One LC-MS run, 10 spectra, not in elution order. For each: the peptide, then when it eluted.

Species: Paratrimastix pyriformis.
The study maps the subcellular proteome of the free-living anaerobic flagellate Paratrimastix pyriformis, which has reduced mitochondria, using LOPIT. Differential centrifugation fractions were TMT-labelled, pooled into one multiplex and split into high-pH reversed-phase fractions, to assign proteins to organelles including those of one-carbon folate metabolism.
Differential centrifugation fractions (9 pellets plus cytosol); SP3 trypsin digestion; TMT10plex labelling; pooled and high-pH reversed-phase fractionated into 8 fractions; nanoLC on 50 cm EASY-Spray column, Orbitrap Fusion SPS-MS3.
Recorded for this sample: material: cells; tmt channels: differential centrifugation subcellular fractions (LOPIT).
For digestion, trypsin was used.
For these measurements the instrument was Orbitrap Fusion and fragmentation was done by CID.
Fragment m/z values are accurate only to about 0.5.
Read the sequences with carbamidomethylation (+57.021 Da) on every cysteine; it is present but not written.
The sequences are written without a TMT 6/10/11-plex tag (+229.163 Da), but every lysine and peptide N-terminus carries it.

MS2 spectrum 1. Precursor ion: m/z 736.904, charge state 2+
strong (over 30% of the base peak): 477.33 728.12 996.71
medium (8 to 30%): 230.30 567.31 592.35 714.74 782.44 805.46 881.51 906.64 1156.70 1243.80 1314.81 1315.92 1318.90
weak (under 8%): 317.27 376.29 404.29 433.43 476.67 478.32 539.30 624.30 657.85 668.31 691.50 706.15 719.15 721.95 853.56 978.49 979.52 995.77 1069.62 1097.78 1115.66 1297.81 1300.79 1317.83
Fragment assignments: 477.33 is y2 +TK, 592.35 is y3 +D, 691.50 is y4 +V, 805.46 is y5 +N, 906.64 is y6 +T, 1156.70 is y8 +SY, 317.27 is b1 +S, 404.29 is b2 +S, 567.31 is b3 +Y, 668.31 is b4 +T, 782.44 is b5 +N, 881.51 is b6 +V, 996.71 is b7 +D, 978.49 is b7-H2O, 539.30 is a3, 853.56 is a6, 728.12 is precursor-H2O++, 478.32 is y2 M+1
Ranking:
1. SSYTNVDTK (very high, 99%)
Elution time: 59.9 minutes

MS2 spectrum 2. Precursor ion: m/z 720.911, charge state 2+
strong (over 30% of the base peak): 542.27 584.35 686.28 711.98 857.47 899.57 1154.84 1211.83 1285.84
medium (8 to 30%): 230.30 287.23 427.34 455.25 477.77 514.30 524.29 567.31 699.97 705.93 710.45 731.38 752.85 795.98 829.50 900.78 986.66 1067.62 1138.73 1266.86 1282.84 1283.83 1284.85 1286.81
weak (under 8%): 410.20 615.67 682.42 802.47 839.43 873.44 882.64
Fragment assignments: 584.35 is y5, 731.38 is y6 +F, 802.47 is y7 +A, 899.57 is y8 +P, 986.66 is y9 +S, 1154.84 is y11 +PA, 287.23 is b1 +G, 455.25 is b3 +PA, 542.27 is b4 +S, 710.45 is b6 +PA, 857.47 is b7 +F, 1067.62 is b9 +PL, 1138.73 is b10 +A, 1266.86 is b11 +Q, 567.31 is y5-NH3, 882.64 is y8-NH3, 524.29 is b4-H2O, 839.43 is b7-H2O, 427.34 is a3, 514.30 is a4, 682.42 is a6, 829.50 is a7, 711.98 is precursor-H2O++
Ranking:
1. GPASPAFPLAQR (very high, 99%)
Elution time: 89.5 minutes

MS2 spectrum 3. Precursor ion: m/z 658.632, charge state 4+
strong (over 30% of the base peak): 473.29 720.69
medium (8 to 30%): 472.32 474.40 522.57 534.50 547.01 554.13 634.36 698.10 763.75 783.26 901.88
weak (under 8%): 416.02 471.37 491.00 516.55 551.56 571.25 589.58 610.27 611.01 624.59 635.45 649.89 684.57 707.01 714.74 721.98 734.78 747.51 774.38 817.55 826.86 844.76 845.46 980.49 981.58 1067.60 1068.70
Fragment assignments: 473.29 is y2 +PK, 416.02 is y3++ +K, 554.13 is y5++ +YL, 734.78 is y8++ +TFL, 783.26 is y9++ +P, 522.57 is y9+++, 472.32 is b2 +IE, 571.25 is b3 +V, 980.49 is b6 +MDY, 1067.60 is b7 +S, 534.50 is b7++, 707.01 is b10++ +PTF, 763.75 is b11++ +L, 901.88 is b13++ +YL, 698.10 is b10-H2O++, 720.69 is y14+++ or b14+++, 474.40 is y2 M+1, 981.58 is b6 M+1
Ranking:
1. IEVMDYSPTFLYLKPK (very high, 99%)
Elution time: 141.6 minutes

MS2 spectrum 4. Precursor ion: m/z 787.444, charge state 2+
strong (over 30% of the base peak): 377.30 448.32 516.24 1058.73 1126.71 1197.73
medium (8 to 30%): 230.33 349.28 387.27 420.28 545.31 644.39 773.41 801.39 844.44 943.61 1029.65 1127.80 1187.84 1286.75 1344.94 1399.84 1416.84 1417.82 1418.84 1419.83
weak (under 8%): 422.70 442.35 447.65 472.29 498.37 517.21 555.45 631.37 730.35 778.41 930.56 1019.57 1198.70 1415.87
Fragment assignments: 387.27 is y3 +VIR, 516.24 is y4 +E, 631.37 is y5 +D, 730.35 is y6 +V, 801.39 is y7 +A, 930.56 is y8 +E, 1029.65 is y9 +V, 1126.71 is y10 +P, 1197.73 is y11 +A, 377.30 is b1 +F, 448.32 is b2 +A, 545.31 is b3 +P, 644.39 is b4 +V, 773.41 is b5 +E, 844.44 is b6 +A, 943.61 is b7 +V, 1058.73 is b8 +D, 1187.84 is b9 +E, 1286.75 is b10 +V, 1399.84 is b11 +I, 498.37 is y4-H2O, 349.28 is a1, 420.28 is a2, 778.41 is precursor-H2O++, 517.21 is y4 M+1, 1127.80 is y10 M+1, 1198.70 is y11 M+1
Ranking:
1. FAPVEAVDEVIR (very high, 99%)
Elution time: 127.9 minutes

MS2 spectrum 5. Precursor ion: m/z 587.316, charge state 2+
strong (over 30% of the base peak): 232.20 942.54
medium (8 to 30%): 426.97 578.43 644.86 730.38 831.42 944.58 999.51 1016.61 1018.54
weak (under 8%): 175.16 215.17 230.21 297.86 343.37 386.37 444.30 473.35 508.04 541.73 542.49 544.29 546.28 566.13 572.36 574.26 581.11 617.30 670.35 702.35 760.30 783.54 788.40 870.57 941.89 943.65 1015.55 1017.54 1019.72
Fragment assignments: 175.16 is y1 +R, 232.20 is y2 +G, 788.40 is y7, 386.37 is b2 +GV, 546.28 is b3 +C, 617.30 is b4 +A, 730.38 is b5 +L, 942.54 is b7 +PD, 999.51 is b8 +G, 215.17 is y2-NH3, 578.43 is precursor-H2O++, 943.65 is b7 M+1
Ranking:
1. GVCALPDGR (very high, 99%)
Elution time: 63.9 minutes

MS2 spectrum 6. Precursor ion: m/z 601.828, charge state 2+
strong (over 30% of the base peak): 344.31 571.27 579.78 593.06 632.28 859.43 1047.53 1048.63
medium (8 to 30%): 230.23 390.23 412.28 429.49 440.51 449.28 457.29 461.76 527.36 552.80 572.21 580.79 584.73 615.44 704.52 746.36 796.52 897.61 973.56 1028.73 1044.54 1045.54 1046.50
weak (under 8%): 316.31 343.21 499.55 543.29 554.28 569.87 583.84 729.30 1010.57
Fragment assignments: 632.28 is y5, 746.36 is y6 +N, 859.43 is y7 +L, 344.31 is b1 +N, 457.29 is b2 +L, 571.27 is b3 +N, 796.52 is b5 +PQ, 897.61 is b6 +T, 1028.73 is b7 +M, 390.23 is y3-NH3, 729.30 is y6-NH3, 554.28 is b3-NH3, 1010.57 is b7-H2O, 316.31 is a1, 429.49 is a2, 543.29 is a3, 593.06 is precursor-H2O++, 572.21 is b3 M+1
Ranking:
1. NLNPQTMR (very high, 99%)
Elution time: 57.7 minutes

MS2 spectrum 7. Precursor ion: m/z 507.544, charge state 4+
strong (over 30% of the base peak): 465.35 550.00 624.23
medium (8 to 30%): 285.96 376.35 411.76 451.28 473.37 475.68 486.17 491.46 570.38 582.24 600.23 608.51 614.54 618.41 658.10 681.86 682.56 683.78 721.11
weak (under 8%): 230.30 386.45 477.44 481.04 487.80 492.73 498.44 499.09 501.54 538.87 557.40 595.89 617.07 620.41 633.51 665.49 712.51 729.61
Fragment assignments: 376.35 is y1 +K, 473.37 is y2 +P, 570.38 is y3 +P, 285.96 is y3++, 550.00 is y7++, 614.54 is y8++ +E, 658.10 is y9++ +S, 386.45 is b1 +R, 465.35 is b6++, 538.87 is b7++ +F, 617.07 is b8++ +R, 411.76 is b8+++, 665.49 is b9++ +P, 729.61 is b10++ +Q
Ranking:
1. RVNNSEFRPQPPK (very high, 99%)
Elution time: 52.5 minutes

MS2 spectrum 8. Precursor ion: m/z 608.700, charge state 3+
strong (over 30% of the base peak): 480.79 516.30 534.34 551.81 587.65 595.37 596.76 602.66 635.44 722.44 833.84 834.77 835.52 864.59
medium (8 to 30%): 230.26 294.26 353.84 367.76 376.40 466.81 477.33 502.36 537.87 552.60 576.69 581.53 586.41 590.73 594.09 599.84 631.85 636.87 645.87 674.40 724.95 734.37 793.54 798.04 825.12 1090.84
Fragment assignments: 376.40 is y1 +K, 477.33 is y2 +T, 534.34 is y3 +G, 635.44 is y4 +T, 722.44 is y5 +S, 793.54 is y6 +A, 864.59 is y7 +A, 294.26 is b1++ +K, 367.76 is b2++ +F, 480.79 is b4++ +PE, 516.30 is b5++ +A, 551.81 is b6++ +A, 595.37 is b7++ +S, 645.87 is b8++ +T, 674.40 is b9++ +G, 724.95 is b10++ +T, 586.41 is b7-H2O++, 602.66 is precursor-H2O+++
Ranking:
1. KFPEAASTGTK (very high, 99%)
Elution time: 65.5 minutes

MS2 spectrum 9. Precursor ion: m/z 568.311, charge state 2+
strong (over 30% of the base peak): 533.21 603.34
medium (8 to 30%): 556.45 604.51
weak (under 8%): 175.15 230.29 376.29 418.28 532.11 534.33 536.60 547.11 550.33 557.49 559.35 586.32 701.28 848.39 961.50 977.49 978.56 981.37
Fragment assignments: 175.15 is y1 +R, 603.34 is y5, 533.21 is b3 +GMD, 848.39 is b6 +PAF, 961.50 is b7 +L, 559.35 is precursor-H2O++, 534.33 is b3 M+1, 604.51 is y5 M+1
Ranking:
1. GMDPAFLR (very high, 99%)
Elution time: 91.7 minutes

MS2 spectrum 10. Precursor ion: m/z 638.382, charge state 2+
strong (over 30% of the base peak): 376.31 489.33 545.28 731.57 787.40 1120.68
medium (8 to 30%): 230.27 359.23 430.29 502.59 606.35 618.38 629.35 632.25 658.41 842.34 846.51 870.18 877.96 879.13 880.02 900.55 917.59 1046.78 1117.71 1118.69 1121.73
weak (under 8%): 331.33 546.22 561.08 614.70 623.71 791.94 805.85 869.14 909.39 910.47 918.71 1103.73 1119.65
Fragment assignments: 376.31 is y1 +K, 489.33 is y2 +I, 618.38 is y3 +E, 731.57 is y4 +I, 846.51 is y5 +D, 917.59 is y6 +A, 359.23 is b1 +E, 430.29 is b2 +A, 545.28 is b3 +D, 658.41 is b4 +I, 787.40 is b5 +E, 900.55 is b6 +I, 331.33 is a1, 629.35 is precursor-H2O++, 546.22 is b3 M+1, 918.71 is y6 M+1
Ranking:
1. EADIEIK (very high, 99%)
Elution time: 81.9 minutes